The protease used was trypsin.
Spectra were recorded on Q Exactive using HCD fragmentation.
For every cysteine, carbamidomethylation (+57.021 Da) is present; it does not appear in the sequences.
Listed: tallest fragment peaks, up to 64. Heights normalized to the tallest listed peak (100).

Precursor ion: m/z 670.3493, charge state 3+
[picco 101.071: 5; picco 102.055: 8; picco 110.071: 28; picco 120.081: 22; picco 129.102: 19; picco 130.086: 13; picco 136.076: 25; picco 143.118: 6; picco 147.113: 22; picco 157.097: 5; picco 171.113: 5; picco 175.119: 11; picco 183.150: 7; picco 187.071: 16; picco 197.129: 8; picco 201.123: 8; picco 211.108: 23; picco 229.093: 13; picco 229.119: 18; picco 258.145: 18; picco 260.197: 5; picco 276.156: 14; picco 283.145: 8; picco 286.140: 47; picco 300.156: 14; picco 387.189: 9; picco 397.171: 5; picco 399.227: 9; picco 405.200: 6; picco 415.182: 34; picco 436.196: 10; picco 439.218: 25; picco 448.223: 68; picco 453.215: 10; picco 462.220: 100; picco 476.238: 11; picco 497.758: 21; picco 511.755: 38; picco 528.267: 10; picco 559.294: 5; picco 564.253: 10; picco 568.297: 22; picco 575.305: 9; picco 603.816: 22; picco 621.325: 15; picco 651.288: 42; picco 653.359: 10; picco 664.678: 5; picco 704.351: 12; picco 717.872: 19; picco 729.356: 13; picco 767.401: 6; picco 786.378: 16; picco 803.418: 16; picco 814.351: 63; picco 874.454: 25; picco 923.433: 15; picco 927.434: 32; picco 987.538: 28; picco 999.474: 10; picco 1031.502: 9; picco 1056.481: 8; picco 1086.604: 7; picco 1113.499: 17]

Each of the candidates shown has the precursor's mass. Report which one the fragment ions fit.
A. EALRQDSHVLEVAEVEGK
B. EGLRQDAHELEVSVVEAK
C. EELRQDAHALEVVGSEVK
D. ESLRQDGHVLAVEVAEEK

D, peptide ESLRQDGHVLAVEVAEEK. Number of matched b and y ions: 2 for A, 3 for B, 2 for C and 19 for D.

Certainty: 0.99
Peak assignments: 462.220 is b8(2+), 511.755 is b9(2+), 987.538 is y9, 110.071 is immonium H, 874.454 is y8, 211.108 is int. VE-H2O, 147.113 is y1, 568.297 is b10(2+), 603.816 is b11(2+), 717.872 is b13(2+), 129.102 is y1-H2O, 229.119 is int. VE, 258.145 is y2-H2O, 803.418 is y7, 786.378 is b7, 923.433 is b8, 276.156 is y2, 300.156 is int. AVE, 729.356 is b6, 130.086 is y1-NH3, 704.351 is y6, 476.238 is y4, 453.215 is b8-H2O(2+), 399.227 is int. AVEV, 575.305 is y5, 387.189 is y3-H2O, 102.055 is a1, 201.123 is int. SL, 1086.604 is y10, 405.200 is y3, 143.118 is int. AV-CO, 767.401 is b14(2+), 664.678 is precursor-NH3(3+), 171.113 is int. AV, 559.294 is b10-H2O(2+), 101.071 is immonium Q